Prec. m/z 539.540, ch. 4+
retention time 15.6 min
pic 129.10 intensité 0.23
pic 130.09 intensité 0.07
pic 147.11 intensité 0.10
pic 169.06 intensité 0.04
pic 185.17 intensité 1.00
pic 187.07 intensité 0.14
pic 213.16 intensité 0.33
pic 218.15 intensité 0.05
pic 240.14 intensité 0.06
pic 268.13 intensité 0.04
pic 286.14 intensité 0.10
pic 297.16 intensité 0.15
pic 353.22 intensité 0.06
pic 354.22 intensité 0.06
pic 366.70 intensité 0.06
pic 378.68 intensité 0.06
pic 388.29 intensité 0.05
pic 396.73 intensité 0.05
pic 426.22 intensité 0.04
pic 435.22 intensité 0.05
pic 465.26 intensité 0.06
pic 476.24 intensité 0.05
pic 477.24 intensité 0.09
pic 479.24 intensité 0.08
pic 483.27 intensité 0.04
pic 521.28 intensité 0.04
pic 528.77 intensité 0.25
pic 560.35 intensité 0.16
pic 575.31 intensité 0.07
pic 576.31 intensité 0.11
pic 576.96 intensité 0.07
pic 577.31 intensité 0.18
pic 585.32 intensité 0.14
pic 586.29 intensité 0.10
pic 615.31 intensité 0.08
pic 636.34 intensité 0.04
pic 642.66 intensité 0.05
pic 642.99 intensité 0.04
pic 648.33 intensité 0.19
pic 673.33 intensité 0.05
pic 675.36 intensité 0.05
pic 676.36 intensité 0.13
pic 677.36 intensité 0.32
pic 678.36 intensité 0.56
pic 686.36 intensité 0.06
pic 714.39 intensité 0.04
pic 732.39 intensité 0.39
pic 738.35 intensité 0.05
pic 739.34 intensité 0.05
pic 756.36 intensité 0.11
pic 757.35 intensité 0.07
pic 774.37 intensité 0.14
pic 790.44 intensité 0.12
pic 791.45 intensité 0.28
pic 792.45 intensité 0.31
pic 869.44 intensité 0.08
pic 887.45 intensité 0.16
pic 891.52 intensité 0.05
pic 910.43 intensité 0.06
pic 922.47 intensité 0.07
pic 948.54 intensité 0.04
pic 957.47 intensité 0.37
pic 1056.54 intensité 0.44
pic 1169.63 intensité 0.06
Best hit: VIVDKENSTIVD[-18.0106]GAGDGDKIK
How sure: strong, 85%
Modifications: dehydration on D12; Theoretical neutral mass: 2154.1168 Da; Matched intensity: 50%; From protein: Chaperonin GroEL (groL, A0A4V0YRB5); Measured neutral mass: 2154.131 Da
Marked peaks: 129.10 is y1-H2O | 130.09 is y1-NH3 | 147.11 is y1 | 185.17 is a2 | 213.16 is b2 | 366.70 is y7++ | 388.29 is y3 | 479.24 is y10++ | 528.77 is y11++ | 560.35 is y5 | 576.31 is y12-H2O++ | 576.96 is y17+++ | 585.32 is y12++ | 615.31 is y18+++ | 648.33 is y19+++ | 675.36 is y6 | 714.39 is y7-H2O | 732.39 is y7 | 922.47 is y18++ | 957.47 is y10 | 1056.54 is y11 | 1169.63 is y12

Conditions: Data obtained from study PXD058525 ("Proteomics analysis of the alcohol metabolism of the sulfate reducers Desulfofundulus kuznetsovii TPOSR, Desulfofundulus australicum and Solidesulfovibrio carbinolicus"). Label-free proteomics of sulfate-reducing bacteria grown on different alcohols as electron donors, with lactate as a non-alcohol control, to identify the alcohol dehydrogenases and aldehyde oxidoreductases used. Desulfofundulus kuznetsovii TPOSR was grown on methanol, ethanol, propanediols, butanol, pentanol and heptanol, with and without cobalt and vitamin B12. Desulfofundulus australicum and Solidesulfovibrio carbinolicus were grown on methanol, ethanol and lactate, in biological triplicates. Sample conditions: material: cells; genotype: wild type; treatment: electron donor: ethanol; dose: 20 mM; medium: sulfate basal medium with cobalt and vitamin B12; time: mid-exponential phase. Proteolytic enzyme: trypsin. Instrument: Orbitrap Exploris 480, HCD.